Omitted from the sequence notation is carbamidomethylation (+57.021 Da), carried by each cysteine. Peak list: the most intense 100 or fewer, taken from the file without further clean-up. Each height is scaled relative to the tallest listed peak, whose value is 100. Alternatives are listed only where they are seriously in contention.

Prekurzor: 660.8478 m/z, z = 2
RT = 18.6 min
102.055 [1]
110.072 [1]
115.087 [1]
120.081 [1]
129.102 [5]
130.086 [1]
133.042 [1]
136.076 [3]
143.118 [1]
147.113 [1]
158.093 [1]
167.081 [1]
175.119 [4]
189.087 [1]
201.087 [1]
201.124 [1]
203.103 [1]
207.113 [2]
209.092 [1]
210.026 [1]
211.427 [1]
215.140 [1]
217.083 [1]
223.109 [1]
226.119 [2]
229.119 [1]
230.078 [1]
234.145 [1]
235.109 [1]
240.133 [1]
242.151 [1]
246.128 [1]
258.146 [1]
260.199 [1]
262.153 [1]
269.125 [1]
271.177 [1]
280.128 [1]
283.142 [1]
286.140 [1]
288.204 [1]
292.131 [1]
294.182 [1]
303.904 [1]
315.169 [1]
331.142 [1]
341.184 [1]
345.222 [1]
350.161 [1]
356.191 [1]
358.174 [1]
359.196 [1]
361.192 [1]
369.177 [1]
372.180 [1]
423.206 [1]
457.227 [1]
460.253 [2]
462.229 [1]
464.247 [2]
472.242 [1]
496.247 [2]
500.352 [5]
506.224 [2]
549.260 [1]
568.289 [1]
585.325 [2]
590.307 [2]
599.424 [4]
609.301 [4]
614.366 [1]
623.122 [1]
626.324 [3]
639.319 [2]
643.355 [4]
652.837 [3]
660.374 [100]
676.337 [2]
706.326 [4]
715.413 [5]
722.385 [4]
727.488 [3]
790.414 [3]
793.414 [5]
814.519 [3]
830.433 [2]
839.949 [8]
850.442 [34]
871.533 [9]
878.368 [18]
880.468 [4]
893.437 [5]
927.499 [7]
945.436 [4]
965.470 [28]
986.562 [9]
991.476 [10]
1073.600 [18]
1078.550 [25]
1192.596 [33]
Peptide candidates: {"KNLN(+0.98)GAIFSAER": "confident, 99%"}
Molecular formula: C57H93N17O19
Calculated mass: 1319.6834 Da
Error: -1.8 ppm
Matched intensity: 35%
From protein: Ribosomal eL28/Mak16 domain-containing protein (PPAR00522_LOCUS1073, A0A7S0UR37)
Measured neutral mass: 1319.681 Da
Identified fragments: 850.442 [y(8)] | 1192.596 [y(11)] | 965.470 [y(9)] | 1078.550 [y(10)] | 793.414 [y(7)] | 609.301 [y(5)] | 722.385 [y(6)] | 175.119 [y(1)] | 207.113 [int FS-CO] | 226.119 [b(2)-NH3] | 201.124 [int LN(+0.98)-CO] | 462.229 [y(4)] | 120.081 [immonium F] | 358.174 [y(3)-NH3] | 242.151 [int GAI] | 235.109 [int FS] | 286.140 [int LN(+0.98)G] | 158.093 [y(1)-NH3] | 201.087 [int AE] | 229.119 [int LN(+0.98)] | 102.055 [immonium E]

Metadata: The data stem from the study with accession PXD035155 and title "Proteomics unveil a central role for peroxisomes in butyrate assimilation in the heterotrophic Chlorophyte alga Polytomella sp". The sample comes from Polytomella sp. SAG 198.80. Recorded for this sample: strain: SAG 198.80; material: cells; medium: HAP medium with acetate (1 gC/L); time: exponential growth phase. Cleavage enzyme: trypsin. The data come from Q Exactive HF.